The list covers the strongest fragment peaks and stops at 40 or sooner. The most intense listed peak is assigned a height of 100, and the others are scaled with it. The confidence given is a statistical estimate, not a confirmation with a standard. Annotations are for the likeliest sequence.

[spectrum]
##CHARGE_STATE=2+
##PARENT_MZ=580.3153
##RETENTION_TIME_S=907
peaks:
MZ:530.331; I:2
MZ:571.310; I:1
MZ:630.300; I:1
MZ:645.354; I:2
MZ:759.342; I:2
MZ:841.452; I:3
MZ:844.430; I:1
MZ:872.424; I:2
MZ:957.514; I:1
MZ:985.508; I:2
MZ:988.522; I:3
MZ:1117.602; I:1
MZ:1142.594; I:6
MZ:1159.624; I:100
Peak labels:
mz,ion
530.331,y4
571.310,precursor-H2O^2
630.300,b6
645.354,y5
759.342,b7
841.452,y7-NH3
844.430,a8
872.424,b8
957.514,a9
985.508,b9
988.522,y8-NH3
1159.624,precursor
Proposed peptides: {"GPFGRDELLR": "probable"}
PTMs: none; Formula: C51H82N16O15; Calculated monoisotopic mass: 1158.6146 Da; Precursor error: +1.3 ppm; Intensity explained: 95%; Backbone bonds with an ion: 5 of 9; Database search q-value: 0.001; Protein match: Rho guanine nucleotide exchange factor 2 (Arhgef2, Q60875); Position in protein: 462-471; Observed mass: 1158.616 Da; Residues whose order the peaks leave open: G1-R5

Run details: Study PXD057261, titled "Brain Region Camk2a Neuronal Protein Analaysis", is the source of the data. Material from Mus musculus was analysed. Camk2a+ excitatory neurons in mice were labelled in vivo with a cell-type-specific BONCAT tool (mutant PheRS expressed under Camk2a-Cre), brain regions were dissected, and labelled nascent proteins were enriched and analysed by LC-MS. These runs compare cortex from a BONCAT transgenic mouse with a wild-type background control to identify labelled neuronal proteins. Sample details: extract: BONCAT-labelled protein enrichment (DBCO beads). Cleaved with trypsin. Source instrument: timsTOF Pro.